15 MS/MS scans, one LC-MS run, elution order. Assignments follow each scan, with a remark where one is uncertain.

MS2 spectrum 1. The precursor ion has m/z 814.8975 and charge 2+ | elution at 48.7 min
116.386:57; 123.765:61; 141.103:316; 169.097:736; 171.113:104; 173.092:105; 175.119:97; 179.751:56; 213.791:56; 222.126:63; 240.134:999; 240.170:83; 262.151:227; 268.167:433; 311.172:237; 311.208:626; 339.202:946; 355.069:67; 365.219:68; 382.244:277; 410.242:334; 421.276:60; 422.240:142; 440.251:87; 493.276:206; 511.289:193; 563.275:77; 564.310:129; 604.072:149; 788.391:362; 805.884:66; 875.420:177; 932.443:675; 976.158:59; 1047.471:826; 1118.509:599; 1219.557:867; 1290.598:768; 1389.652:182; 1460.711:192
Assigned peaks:
175.12: y(1)
262.15: y(2)
563.28: y(5)
788.39: y(8)
875.42: y(9)
932.44: y(10)
1047.47: y(11)
1118.51: y(12)
1219.56: y(13)
1290.60: y(14)
1389.65: y(15)
1460.71: y(16)
169.10: b(2)
240.13: b(3)
339.20: b(4)
410.24: b(5)
511.29: b(6)
222.13: b(3)-18
493.28: b(6)-18
564.31: b(7)-18
141.10: a(2)
311.21: a(4)
382.24: a(5)
805.88: p-18(2+)
171.11: int. AV
173.09: int. AT
268.17: int. PAV
440.25: int. PAVAT
Best match: APAVATAN[Deamidated]GSPGATAESR (prob. 99%)
Calculated mass: 1627.7802 Da
Mass error: +0.2 ppm
Observed mass: 1627.780 Da

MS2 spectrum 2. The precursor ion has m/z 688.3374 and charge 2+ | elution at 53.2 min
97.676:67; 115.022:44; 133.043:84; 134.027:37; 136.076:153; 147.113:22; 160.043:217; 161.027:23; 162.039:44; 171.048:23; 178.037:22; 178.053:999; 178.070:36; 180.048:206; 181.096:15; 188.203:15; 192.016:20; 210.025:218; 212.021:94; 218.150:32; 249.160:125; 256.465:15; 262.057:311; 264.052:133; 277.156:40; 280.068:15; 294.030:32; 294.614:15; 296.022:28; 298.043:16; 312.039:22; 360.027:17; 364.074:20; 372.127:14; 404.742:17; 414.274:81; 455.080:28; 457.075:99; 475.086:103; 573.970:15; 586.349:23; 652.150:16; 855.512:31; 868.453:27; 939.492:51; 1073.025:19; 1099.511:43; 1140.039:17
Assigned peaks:
147.11: y(1)
218.15: y(2)
414.27: y(4)
586.35: y(6)
868.45: y(9)
939.49: y(10)
1099.51: y(11)
277.16: b(2)
249.16: a(2)
133.04: imm. C(cam)
136.08: imm. Y
Best match: IYC[Carbamidomethyl]AN[Ammonia-loss]GQTAPVAK (prob. 50%); or IYC[Carbamidomethyl]ANGQ[Ammonia-loss]TAPVAK (prob. 20%)
Observed mass: 1374.660 Da

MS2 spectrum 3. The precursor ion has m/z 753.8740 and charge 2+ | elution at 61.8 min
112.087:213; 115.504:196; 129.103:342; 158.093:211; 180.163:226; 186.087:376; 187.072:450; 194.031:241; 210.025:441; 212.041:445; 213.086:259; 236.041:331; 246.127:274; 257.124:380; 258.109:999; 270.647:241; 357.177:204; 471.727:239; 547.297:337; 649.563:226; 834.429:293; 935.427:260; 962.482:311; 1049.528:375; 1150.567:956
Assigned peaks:
834.43: y(10)
962.48: y(12)
1049.53: y(13)
1150.57: y(14)
187.07: b(2)
258.11: b(3)
357.18: b(4)
129.10: y(1)-18
Best match: N[Deamidated]AAVTSGATASAAAASGK (prob. 80%)
Observed mass: 1505.733 Da

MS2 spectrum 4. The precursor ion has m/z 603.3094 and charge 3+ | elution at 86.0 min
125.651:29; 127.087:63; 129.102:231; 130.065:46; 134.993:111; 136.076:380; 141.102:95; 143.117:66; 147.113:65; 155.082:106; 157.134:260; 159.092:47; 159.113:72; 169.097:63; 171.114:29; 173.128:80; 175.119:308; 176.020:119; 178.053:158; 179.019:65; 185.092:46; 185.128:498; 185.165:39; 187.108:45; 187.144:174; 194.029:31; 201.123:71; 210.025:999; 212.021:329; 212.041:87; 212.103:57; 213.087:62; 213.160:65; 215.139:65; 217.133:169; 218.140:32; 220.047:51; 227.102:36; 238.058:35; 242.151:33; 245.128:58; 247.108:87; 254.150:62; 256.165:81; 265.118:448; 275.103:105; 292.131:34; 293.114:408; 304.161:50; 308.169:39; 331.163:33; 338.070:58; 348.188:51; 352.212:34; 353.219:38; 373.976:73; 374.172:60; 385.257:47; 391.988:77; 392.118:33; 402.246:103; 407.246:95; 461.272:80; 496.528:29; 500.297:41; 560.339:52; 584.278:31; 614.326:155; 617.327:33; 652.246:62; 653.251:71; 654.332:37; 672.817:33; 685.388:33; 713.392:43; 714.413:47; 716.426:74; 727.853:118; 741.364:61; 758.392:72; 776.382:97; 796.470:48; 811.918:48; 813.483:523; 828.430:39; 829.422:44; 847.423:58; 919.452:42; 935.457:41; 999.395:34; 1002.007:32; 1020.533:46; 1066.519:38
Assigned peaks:
175.12: y(1)
304.16: y(2)
758.39: y(6)
1020.53: y(8)
727.85: y(12)(2+)
776.38: y(13)(2+)
847.42: y(15)(2+)
185.13: b(2)
256.17: b(3)
353.22: b(4)
741.36: y(6)-17
157.13: a(2)
584.28: int. PSNRE
136.08: imm. Y
Best match: IAAPFGETYVPSNRER picked at isotope +1 (prob. 99%)
Calculated mass: 1805.9060 Da
Observed mass: 1806.906 Da (M+1 peak)

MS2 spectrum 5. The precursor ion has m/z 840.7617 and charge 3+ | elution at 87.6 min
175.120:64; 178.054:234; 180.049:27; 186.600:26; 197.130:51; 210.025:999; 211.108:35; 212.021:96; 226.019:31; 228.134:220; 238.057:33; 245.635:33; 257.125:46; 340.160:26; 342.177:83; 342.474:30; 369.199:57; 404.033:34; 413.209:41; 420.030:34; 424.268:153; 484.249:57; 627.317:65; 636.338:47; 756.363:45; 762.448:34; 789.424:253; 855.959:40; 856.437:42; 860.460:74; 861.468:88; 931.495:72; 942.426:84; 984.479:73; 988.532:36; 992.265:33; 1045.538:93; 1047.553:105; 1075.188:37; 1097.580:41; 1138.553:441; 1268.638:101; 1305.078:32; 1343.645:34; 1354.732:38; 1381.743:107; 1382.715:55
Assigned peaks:
627.32: y(6)
756.36: y(7)
942.43: y(9)
1138.55: y(11)
424.27: b(4)
636.34: b(6)
856.44: b(8)
984.48: b(9)
1097.58: b(10)
1268.64: b(12)
1381.74: b(13)
789.42: b(15)(2+)
1045.54: b(21)-18(2+)
Best match: RAPVPDGYQLNGIPVADEGSAQHK picked at isotope +1 (prob. 90%)
Calculated mass: 2518.2564 Da
Observed mass: 2519.263 Da (M+1 peak)

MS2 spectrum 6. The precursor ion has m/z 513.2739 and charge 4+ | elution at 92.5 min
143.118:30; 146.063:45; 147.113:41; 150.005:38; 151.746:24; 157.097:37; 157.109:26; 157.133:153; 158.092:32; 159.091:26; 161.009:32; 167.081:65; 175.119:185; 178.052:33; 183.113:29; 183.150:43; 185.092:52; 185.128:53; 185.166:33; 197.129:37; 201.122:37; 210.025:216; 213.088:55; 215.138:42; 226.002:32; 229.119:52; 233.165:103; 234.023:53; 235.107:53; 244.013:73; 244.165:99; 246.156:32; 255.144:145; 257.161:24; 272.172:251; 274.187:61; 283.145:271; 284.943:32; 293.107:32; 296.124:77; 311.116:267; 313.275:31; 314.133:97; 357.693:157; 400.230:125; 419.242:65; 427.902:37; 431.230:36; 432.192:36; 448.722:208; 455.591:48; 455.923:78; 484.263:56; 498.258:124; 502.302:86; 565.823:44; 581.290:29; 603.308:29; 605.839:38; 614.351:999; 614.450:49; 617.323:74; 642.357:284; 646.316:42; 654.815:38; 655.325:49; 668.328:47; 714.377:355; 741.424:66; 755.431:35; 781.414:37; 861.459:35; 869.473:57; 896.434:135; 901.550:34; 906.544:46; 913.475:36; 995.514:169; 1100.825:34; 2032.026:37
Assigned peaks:
175.12: y(1)
272.17: y(2)
400.23: y(3)
257.16: y(4)(2+)
642.36: y(5)
741.42: y(6)
668.33: b(5)
781.41: b(6)
896.43: b(7)
448.72: b(7)(2+)
995.51: b(8)
498.26: b(8)(2+)
157.11: y(1)-18
158.09: y(1)-17
255.14: y(2)-17
581.29: b(10)-18(2+)
296.12: int. PSE-18
314.13: int. PSE
655.33: int. PSEVEL
Best match: RLTC[Carbamidomethyl]HLDVPSEVELQPR picked at isotope +1 (prob. 90%)
Calculated mass: 2048.0473 Da
Observed mass: 2049.066 Da (M+1 peak)

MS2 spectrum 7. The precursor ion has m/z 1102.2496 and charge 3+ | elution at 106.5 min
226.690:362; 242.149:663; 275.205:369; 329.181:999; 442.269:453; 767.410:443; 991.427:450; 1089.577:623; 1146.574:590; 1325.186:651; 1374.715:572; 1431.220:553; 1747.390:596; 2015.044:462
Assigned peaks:
1146.57: y(19)(2+)
1431.22: y(24)(2+)
329.18: b(3)
442.27: b(4)
Best match: SLQLNVEKVDTHQSSEPVPLQLQC[Carbamidomethyl]LQRR picked at isotope +2 (prob. 60%)
Observed mass: 3303.727 Da (M+2 peak)

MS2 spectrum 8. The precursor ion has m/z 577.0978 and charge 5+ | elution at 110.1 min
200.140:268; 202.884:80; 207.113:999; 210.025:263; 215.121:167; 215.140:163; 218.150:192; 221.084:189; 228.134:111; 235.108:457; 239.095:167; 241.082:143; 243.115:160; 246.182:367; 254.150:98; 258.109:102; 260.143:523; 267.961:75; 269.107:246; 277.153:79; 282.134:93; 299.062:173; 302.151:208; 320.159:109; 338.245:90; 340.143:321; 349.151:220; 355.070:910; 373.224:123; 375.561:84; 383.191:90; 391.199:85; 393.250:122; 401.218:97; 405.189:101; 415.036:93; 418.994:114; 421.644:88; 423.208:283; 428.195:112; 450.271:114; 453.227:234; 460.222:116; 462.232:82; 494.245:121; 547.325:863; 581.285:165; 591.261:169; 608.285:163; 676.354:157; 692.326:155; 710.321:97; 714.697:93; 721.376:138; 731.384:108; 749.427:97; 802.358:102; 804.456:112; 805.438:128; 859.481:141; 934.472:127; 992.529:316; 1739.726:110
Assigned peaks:
218.15: y(2)
731.38: y(7)
859.48: y(8)
269.11: b(2)
340.14: b(3)
453.23: b(4)
581.29: b(5)
710.32: b(6)
200.14: y(2)-18
749.43: y(15)-18(2+)
692.33: b(6)-18
Best match: MHALQEQQ[Deamidated]DAAAAKATATALKDADIVAK (prob. 40%); or MHALQEQ[Deamidated]QDAAAAKATATALKDADIVAK (prob. 35%); or MHALQEQQDAAAAKATATALKDADIVAK picked at isotope +1 (prob. 15%)
Observed mass: 2880.453 Da

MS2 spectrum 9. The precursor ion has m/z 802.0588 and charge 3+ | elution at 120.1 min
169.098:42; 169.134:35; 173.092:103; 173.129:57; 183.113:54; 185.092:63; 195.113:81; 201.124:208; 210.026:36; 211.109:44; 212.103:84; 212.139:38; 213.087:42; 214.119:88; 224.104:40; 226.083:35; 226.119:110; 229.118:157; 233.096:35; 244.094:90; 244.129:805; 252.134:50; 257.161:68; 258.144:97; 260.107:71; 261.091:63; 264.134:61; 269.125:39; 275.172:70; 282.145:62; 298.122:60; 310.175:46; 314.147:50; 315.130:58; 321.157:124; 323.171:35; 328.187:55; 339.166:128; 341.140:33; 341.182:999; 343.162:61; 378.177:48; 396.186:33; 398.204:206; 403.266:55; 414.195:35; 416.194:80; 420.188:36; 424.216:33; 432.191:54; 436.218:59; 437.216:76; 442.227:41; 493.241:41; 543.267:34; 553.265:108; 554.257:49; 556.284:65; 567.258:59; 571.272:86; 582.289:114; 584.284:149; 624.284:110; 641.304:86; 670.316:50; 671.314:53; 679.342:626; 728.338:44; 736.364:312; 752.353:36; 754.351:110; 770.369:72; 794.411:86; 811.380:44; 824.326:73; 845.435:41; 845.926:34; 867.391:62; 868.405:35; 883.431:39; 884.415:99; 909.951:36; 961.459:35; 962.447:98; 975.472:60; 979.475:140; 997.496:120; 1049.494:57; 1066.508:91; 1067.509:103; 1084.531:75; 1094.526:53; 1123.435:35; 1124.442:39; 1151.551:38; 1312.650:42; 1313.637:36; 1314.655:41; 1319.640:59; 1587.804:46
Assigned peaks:
244.13: y(2)
341.18: y(3)
398.20: y(4)
582.29: y(6)
679.34: y(7)
736.36: y(8)
883.43: y(9)
1094.53: y(11)
1151.55: y(12)
1319.64: y(14)
229.12: b(2)
328.19: b(3)
442.23: b(4)
571.27: b(5)
770.37: b(7)
884.42: b(8)
997.50: b(9)
1084.53: b(10)
226.12: y(2)-18
323.17: y(3)-18
211.11: b(2)-18
310.18: b(3)-18
424.22: b(4)-18
553.27: b(5)-18
752.35: b(7)-18
867.39: b(8)-17
1066.51: b(10)-18
1067.51: b(10)-17
201.12: a(2)
169.10: int. PA
185.09: int. SP
195.11: int. PP
212.10: int. PN
214.12: int. VN
226.08: int. NE-18
244.09: int. NE
252.13: int. GPP
264.13: int. PPS-18
269.13: int. GPN
282.15: int. PPS
314.15: int. AQN
315.13: int. NEA
339.17: int. GPPS
343.16: int. VNE
416.19: int. GPNF
436.22: int. PPSGP
437.22: int. PAGPN
584.28: int. PAGPNF
Best match: EVVNEAQNLSPAGPNFGPPSGPPQ picked at isotope +1 (prob. 99%)
Calculated mass: 2402.1503 Da
Observed mass: 2403.155 Da (M+1 peak)

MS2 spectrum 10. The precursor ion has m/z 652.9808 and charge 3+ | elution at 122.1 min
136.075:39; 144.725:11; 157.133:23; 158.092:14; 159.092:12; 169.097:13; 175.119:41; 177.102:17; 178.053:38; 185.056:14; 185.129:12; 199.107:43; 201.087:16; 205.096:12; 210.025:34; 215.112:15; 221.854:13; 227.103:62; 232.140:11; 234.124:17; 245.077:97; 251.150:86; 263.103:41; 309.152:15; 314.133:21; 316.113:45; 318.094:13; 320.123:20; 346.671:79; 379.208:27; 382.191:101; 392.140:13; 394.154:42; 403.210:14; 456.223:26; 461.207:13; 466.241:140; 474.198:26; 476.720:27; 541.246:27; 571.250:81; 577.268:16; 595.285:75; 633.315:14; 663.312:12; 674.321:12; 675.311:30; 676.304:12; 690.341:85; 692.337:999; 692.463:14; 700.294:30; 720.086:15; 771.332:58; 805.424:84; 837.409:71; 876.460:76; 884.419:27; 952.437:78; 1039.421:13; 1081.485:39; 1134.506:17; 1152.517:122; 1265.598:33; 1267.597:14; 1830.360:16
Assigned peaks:
175.12: y(1)
232.14: y(2)
379.21: y(3)
466.24: y(4)
595.29: y(5)
692.34: y(6)
346.67: y(6)(2+)
805.42: y(7)
403.21: y(7)(2+)
876.46: y(8)
1267.60: y(11)
251.15: b(2)
382.19: b(3)
633.32: b(6)
690.34: b(7)
837.41: b(8)
952.44: b(9)
476.72: b(9)(2+)
1081.49: b(10)
541.25: b(10)(2+)
1152.52: b(11)
1265.60: b(12)
158.09: y(1)-17
215.11: y(2)-17
577.27: y(5)-18
674.32: y(6)-18
675.31: y(6)-17
1134.51: b(11)-18
157.13: int. AL-28
177.10: int. GF-28
185.13: int. AL
199.11: int. PE-28
201.09: int. EA
205.10: int. GF
227.10: int. PE
245.08: int. DE
263.10: int. FD
314.13: int. PES
316.11: int. DEA
320.12: int. GFD
456.22: int. PPGGF
461.21: int. PESF
474.20: int. PGGFD
571.25: int. PPGGFD
Best match: LHMPPGGFDEALPESFGR (prob. 99%)
Calculated mass: 1955.9200 Da
Mass error: +0.3 ppm
Observed mass: 1955.921 Da
Peptide ends: one end was not made by the enzyme

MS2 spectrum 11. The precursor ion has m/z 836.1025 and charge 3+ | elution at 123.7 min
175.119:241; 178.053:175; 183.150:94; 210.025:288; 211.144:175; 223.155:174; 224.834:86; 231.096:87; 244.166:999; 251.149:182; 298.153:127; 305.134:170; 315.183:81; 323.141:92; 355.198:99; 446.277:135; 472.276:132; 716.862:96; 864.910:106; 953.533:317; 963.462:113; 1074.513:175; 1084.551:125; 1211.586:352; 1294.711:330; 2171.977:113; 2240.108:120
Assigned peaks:
244.17: y(2)
472.28: y(4)
953.53: y(9)
1294.71: y(12)
251.15: b(2)
1074.51: b(8)
1211.59: b(9)
355.20: y(3)-18
223.16: a(2)
183.15: int. PL-28
211.14: int. PL
Best match: HLHREWSQHPLMPVLGDVEPK picked at isotope +1 (prob. 90%)
Calculated mass: 2504.2747 Da
Observed mass: 2505.286 Da (M+1 peak)

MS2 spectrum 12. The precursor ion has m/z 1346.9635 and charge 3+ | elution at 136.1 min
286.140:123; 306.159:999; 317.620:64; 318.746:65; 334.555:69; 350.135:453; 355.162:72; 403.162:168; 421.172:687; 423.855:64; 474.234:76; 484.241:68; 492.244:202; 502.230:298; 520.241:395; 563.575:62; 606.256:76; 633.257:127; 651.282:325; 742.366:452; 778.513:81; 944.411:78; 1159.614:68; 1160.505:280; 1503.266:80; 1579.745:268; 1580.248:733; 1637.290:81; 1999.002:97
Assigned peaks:
306.16: y(2)
742.37: y(6)
1160.51: y(10)
1579.75: y(28)(2+)
350.14: b(3)
421.17: b(4)
520.24: b(5)
651.28: b(6)
403.16: b(4)-18
502.23: b(5)-18
492.24: a(5)
286.14: int. DAV
1580.25: y(28)(2+) M+1
Best match: SFDAVMIDPGPSFTQLENPERGFLLDSESDHALDMR picked at isotope +2 (prob. 90%)
Calculated mass: 4035.8619 Da
Observed mass: 4037.869 Da (M+2 peak)

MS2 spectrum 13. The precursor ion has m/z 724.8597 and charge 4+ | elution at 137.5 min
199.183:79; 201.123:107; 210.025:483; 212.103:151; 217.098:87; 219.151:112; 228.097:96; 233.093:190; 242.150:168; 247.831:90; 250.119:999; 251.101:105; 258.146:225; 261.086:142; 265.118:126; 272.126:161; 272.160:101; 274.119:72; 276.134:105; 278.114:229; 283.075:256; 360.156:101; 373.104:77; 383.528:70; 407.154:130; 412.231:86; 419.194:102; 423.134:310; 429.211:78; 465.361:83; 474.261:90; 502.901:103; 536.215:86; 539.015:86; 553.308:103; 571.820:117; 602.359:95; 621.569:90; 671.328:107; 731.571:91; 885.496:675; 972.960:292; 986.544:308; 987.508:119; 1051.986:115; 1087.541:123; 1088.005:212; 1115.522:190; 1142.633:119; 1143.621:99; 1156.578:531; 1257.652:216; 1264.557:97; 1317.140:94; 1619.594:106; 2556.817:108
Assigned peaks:
474.26: y(4)
602.36: y(5)
885.50: y(7)
986.54: y(8)
1142.63: y(10)
571.82: y(10)(2+)
1257.65: y(11)
278.11: b(2)
407.15: b(3)
1264.56: b(10)
258.15: y(2)-17
987.51: y(17)-17(2+)
261.09: b(2)-17
250.12: a(2)
272.13: int. VDG
360.16: int. DML
412.23: int. PWK
419.19: int. FVDG
Best match: NYENEVRDMLQFVDGVTPWKQAQK picked at isotope +1 (prob. 90%)
Calculated mass: 2894.4021 Da
Observed mass: 2895.410 Da (M+1 peak)

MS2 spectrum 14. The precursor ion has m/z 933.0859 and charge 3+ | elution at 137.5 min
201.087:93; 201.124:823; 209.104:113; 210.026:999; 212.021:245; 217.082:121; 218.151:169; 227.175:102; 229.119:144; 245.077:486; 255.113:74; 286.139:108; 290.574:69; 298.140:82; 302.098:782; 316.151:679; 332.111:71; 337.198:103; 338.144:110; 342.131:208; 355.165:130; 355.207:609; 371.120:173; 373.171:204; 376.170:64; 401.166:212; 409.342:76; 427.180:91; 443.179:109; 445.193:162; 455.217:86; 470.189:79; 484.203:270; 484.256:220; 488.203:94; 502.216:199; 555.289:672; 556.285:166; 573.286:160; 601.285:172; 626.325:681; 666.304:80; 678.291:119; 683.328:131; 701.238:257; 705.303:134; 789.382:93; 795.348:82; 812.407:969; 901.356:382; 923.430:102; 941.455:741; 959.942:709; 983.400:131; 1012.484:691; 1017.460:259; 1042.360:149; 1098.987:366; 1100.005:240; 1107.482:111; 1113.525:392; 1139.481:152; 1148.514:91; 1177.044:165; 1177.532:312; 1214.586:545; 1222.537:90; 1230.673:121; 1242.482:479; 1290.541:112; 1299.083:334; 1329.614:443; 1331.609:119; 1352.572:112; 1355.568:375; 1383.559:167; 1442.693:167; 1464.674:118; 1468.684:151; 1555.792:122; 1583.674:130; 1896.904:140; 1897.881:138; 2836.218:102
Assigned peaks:
218.15: y(2)
355.21: y(3)
484.26: y(4)
555.29: y(5)
626.33: y(6)
812.41: y(7)
941.46: y(8)
1012.48: y(9)
1113.53: y(10)
1214.59: y(11)
1329.61: y(12)
1442.69: y(13)
1555.79: y(14)
1896.90: y(17)
1017.46: y(18)(2+)
1098.99: y(19)(2+)
1148.51: y(20)(2+)
1177.04: y(21)(2+)
1299.08: y(23)(2+)
201.12: b(2)
316.15: b(3)
445.19: b(4)
502.22: b(5)
601.29: b(6)
901.36: b(8)
1242.48: b(11)
1355.57: b(12)
1583.67: b(14)
1290.54: b(23)(2+)
337.20: y(3)-18
923.43: y(8)-18
298.14: b(3)-18
427.18: b(4)-18
484.20: b(5)-18
573.29: a(6)
201.09: int. AE
209.10: int. HA
217.08: int. DT
227.18: int. LL
229.12: int. ID
245.08: int. DE
286.14: int. EGV
302.10: int. DEG
338.14: int. AEH
342.13: int. PED
401.17: int. DEGV
455.22: int. PEDL
683.33: int. PEDLLD
Best match: SIDEGVYDPEDLLDTTAEWAAEHAK plus a sodium ion in place of a proton (+21.982 Da), site not determined (prob. 90%)
Observed mass: 2796.236 Da

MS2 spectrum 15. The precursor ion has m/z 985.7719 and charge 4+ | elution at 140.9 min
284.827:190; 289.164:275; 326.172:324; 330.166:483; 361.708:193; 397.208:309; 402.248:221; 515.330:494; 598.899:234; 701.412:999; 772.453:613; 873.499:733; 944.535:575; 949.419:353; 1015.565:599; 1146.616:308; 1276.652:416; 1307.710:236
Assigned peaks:
289.16: y(2)
402.25: y(3)
515.33: y(4)
701.41: y(5)
772.45: y(6)
873.50: y(7)
944.54: y(8)
1015.57: y(9)
1146.62: y(10)
326.17: int. PEV
330.17: int. ISE
397.21: int. PEVA
Best match: GGVTTNFISEHESQLLKSPVVTPEVAAMAATAWLLNR picked at isotope +2 (prob. 85%)
Calculated mass: 3937.0408 Da
Observed mass: 3939.058 Da (M+2 peak)

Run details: Species listed for the study: Leishmania tarentolae and Trypanosoma cruzi cruzi. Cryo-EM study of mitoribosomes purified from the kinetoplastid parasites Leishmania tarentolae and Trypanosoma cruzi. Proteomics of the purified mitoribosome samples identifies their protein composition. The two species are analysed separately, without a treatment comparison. Proteins were subjected to digestion with trypsin. Spectra from Q Exactive, fragmentation method HCD.